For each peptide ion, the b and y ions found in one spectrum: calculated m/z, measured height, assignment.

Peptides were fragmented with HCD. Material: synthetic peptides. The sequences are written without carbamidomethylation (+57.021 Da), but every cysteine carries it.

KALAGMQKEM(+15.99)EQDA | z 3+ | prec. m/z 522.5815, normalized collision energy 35
957.5186 | 0.030 (b9); 866.3560 | 0.040 (y7); 828.4760 | 0.040 (b8); 738.8447 | 0.330 (b13²⁺); 700.3810 | 0.200 (b7); 681.3312 | 0.150 (b12²⁺);
627.2605 | 0.020 (y11²⁺); 617.3019 | 0.320 (b11²⁺); 572.3225 | 0.450 (b6); 552.7806 | 0.290 (b10²⁺); 479.2629 | 0.150 (b9²⁺); 462.1831 | 0.010 (y4);
441.2820 | 0.950 (b5); 414.7416 | 0.010 (b8²⁺); 384.2605 | 0.330 (b4); 350.6942 | 0.010 (b7²⁺); 333.1405 | 0.050 (y3); 313.2234 | 0.270 (b3);
286.6649 | 0.020 (b6²⁺); 221.1446 | 0.010 (b5²⁺); 205.0819 | 1.000 (y2); 200.1394 | 0.150 (b2)

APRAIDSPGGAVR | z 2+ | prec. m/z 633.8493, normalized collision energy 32
1092.5796 | 0.110 (b12); 993.5112 | 0.120 (b11); 942.5003 | 0.170 (y10); 922.4741 | 0.050 (b10); 871.4632 | 0.070 (y9); 758.3792 | 0.110 (y8);
711.3784 | 0.070 (b7); 643.3522 | 1.000 (y7); 624.3464 | 0.970 (b6); 598.3307 | 0.040 (y12²⁺); 556.3202 | 0.090 (y6); 549.8044 | 0.130 (y11²⁺);
509.3195 | 0.020 (b5); 497.2592 | 0.060 (b11²⁺); 461.7407 | 0.040 (b10²⁺); 325.1983 | 0.070 (b3); 175.1190 | 0.200 (y1)

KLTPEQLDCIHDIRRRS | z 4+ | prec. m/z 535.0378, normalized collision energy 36
897.9550 | 0.174 (y14²⁺); 849.4286 | 0.196 (y13²⁺); 784.9073 | 0.304 (y12²⁺); 720.8781 | 0.522 (y11²⁺); 697.3879 | 0.370 (b6); 687.4373 | 0.043 (y5);
664.3360 | 1.000 (y10²⁺); 632.6550 | 0.413 (y15³⁺); 606.8226 | 0.674 (y9²⁺); 598.9725 | 0.913 (y14³⁺); 569.3293 | 0.435 (b5); 566.6215 | 0.043 (y13³⁺);
480.9211 | 0.152 (y11³⁺); 470.2652 | 0.283 (y7²⁺); 443.2264 | 0.152 (y10³⁺); 440.2867 | 0.109 (b4); 418.2521 | 0.043 (y3); 404.8841 | 0.239 (y9³⁺);
401.7357 | 0.043 (y6²⁺); 349.1976 | 0.043 (b6²⁺); 344.2223 | 0.500 (y5²⁺); 343.2340 | 0.478 (b3); 285.1683 | 0.130 (b5²⁺); 262.1510 | 0.065 (y2);
242.1863 | 0.304 (b2); 106.0499 | 0.304 (y1)

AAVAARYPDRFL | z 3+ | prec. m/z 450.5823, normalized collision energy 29
810.4145 | 0.030 (y6); 647.3511 | 0.050 (y5); 639.8513 | 0.300 (y11²⁺); 604.3328 | 0.970 (y10²⁺); 554.7985 | 1.000 (y9²⁺); 519.2800 | 0.190 (y8²⁺);
483.7614 | 0.010 (y7²⁺); 435.2714 | 0.070 (y3); 242.1499 | 0.040 (b3); 143.0815 | 0.150 (b2)

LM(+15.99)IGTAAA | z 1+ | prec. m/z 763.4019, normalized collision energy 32
674.3542 | 0.020 (b7); 603.3171 | 0.080 (b6); 532.2800 | 0.060 (b5); 503.2824 | 0.150 (y6); 431.2323 | 0.090 (b4); 390.1983 | 0.030 (y5);
374.2108 | 0.180 (b3); 333.1768 | 0.030 (y4); 261.1267 | 1.000 (b2); 232.1292 | 0.030 (y3); 161.0921 | 0.040 (y2)

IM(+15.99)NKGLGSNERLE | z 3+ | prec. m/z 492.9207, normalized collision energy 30
1102.5851 | 0.020 (y10); 974.4902 | 0.200 (y9); 917.4687 | 0.060 (y8); 804.3846 | 0.410 (y7); 747.3632 | 0.180 (y6); 730.3916 | 0.030 (b7);
682.3354 | 1.000 (y12²⁺); 660.3311 | 0.280 (y5); 608.8177 | 0.430 (y11²⁺); 560.2861 | 0.110 (b5); 551.7962 | 0.160 (y10²⁺); 546.2882 | 0.180 (y4);
503.2646 | 0.020 (b4); 417.2456 | 0.120 (y3); 409.2155 | 0.020 (b8²⁺); 402.6960 | 0.030 (y7²⁺); 375.1697 | 0.020 (b3); 374.1852 | 0.030 (y6²⁺);
337.1887 | 0.020 (b6²⁺); 330.6692 | 0.020 (y5²⁺); 261.1267 | 0.080 (b2); 148.0604 | 0.300 (y1)

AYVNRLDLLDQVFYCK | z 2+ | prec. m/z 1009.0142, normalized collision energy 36
1547.8217 | 0.110 (b13); 1400.7533 | 0.160 (b12); 1301.6848 | 0.460 (b11); 1185.5973 | 0.020 (y9); 1173.6262 | 1.000 (b10); 1058.5994 | 0.220 (b9);
959.4291 | 0.030 (y7); 945.5153 | 0.410 (b8); 844.4022 | 0.060 (y6); 832.4312 | 0.590 (b7); 717.4042 | 0.060 (b6); 716.3436 | 0.050 (y5);
700.8802 | 0.060 (b12²⁺); 651.3461 | 0.080 (b11²⁺); 617.2752 | 0.320 (y4); 604.3202 | 0.110 (b5); 587.3168 | 0.160 (b10²⁺); 529.8033 | 0.050 (b9²⁺);
473.2613 | 0.070 (b8²⁺); 470.2068 | 0.430 (y3); 334.1761 | 0.040 (b3); 307.1435 | 1.000 (y2); 235.1077 | 0.160 (b2); 147.1128 | 0.150 (y1)

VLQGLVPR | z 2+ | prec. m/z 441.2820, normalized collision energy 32
782.4883 | 0.120 (y7); 669.4042 | 1.000 (y6); 541.3456 | 0.970 (y5); 484.3242 | 0.120 (y4); 398.2398 | 0.040 (b4); 371.2401 | 0.150 (y3);
341.2183 | 0.020 (b3); 335.2057 | 0.030 (y6²⁺); 272.1717 | 0.440 (y2); 271.1765 | 0.010 (y5²⁺); 213.1598 | 0.200 (b2); 175.1190 | 0.070 (y1)

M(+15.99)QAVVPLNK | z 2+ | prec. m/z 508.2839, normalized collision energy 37
740.4665 | 0.060 (y7); 669.4294 | 0.060 (y6); 570.3610 | 0.140 (y5); 545.2752 | 0.050 (b5); 471.2926 | 1.000 (y4); 446.2068 | 0.130 (b4);
374.2398 | 0.080 (y3); 347.1384 | 0.300 (b3); 276.1013 | 0.250 (b2); 261.1557 | 0.460 (y2); 147.1128 | 0.100 (y1)

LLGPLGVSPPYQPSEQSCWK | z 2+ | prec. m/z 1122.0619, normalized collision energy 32
1749.7900 | 0.070 (y15); 1692.7687 | 0.040 (y14); 1593.7002 | 0.490 (y13); 1506.6682 | 1.000 (y12); 1409.6155 | 0.230 (y11); 1312.5626 | 0.110 (y10);
1222.6830 | 0.050 (b12); 1149.4994 | 0.070 (y9); 1021.4407 | 0.910 (y8); 924.3880 | 0.040 (y7); 837.3560 | 0.040 (y6); 753.8377 | 0.380 (y12²⁺);
737.4556 | 0.090 (b8); 708.3134 | 0.080 (y5); 705.3113 | 0.030 (y11²⁺); 650.4236 | 0.160 (b7); 580.2548 | 0.140 (y4); 551.3552 | 0.170 (b6);
494.3337 | 0.060 (b5); 493.2228 | 0.060 (y3); 381.2496 | 0.140 (b4); 333.1921 | 0.070 (y2); 284.1969 | 0.060 (b3); 227.1754 | 0.020 (b2);
147.1128 | 0.050 (y1)

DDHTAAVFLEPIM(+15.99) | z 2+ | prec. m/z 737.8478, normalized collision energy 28
1309.6423 | 0.020 (b12); 1099.5055 | 0.310 (b10); 970.4629 | 0.140 (b9); 857.3788 | 0.170 (b8); 765.3851 | 0.020 (y6); 710.3104 | 0.300 (b7);
611.2420 | 0.190 (b6); 598.7828 | 0.020 (b11²⁺); 550.2563 | 0.020 (b10²⁺); 540.2049 | 0.070 (b5); 505.2327 | 0.070 (y4); 485.7351 | 0.020 (b9²⁺);
469.1678 | 0.040 (b4); 429.1931 | 0.010 (b8²⁺); 376.1901 | 1.000 (y3); 368.1201 | 0.020 (b3); 279.1373 | 0.110 (y2); 166.0532 | 0.330 (y1)

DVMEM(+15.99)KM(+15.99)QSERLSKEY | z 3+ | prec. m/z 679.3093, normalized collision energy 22
927.9233 | 0.364 (b15²⁺); 911.4126 | 0.909 (y14²⁺); 863.4020 | 1.000 (b14²⁺); 845.8924 | 0.455 (y13²⁺); 781.3711 | 0.364 (y12²⁺); 707.8534 | 0.091 (y11²⁺);
643.8059 | 0.182 (y10²⁺); 570.2882 | 0.091 (y9²⁺); 346.1431 | 0.091 (b3); 311.1237 | 0.182 (y2); 215.1026 | 0.455 (b2); 182.0812 | 0.455 (y1)

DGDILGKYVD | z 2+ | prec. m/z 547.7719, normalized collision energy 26
961.4989 | 0.200 (b9); 922.4880 | 0.060 (y8); 862.4305 | 0.710 (b8); 807.4611 | 0.180 (y7); 699.3672 | 0.150 (b7); 694.3770 | 0.960 (y6);
581.2930 | 0.910 (y5); 571.2722 | 0.030 (b6); 524.2715 | 0.080 (y4); 514.2507 | 0.180 (b5); 404.2342 | 0.030 (y7²⁺); 401.1667 | 0.370 (b4);
396.1765 | 0.050 (y3); 288.0826 | 1.000 (b3); 233.1132 | 0.110 (y2); 173.0557 | 0.130 (b2); 134.0448 | 0.270 (y1)

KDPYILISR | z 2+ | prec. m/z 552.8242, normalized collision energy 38
976.5462 | 0.170 (y8); 861.5193 | 1.000 (y7); 843.4974 | 0.030 (b7); 764.4665 | 0.300 (y6); 601.4032 | 0.450 (y5); 488.3191 | 0.390 (y4);
431.2633 | 0.100 (y7²⁺); 375.2350 | 0.120 (y3); 341.1819 | 0.010 (b3); 262.1510 | 0.070 (y2); 244.1292 | 0.180 (b2); 175.1190 | 0.130 (y1)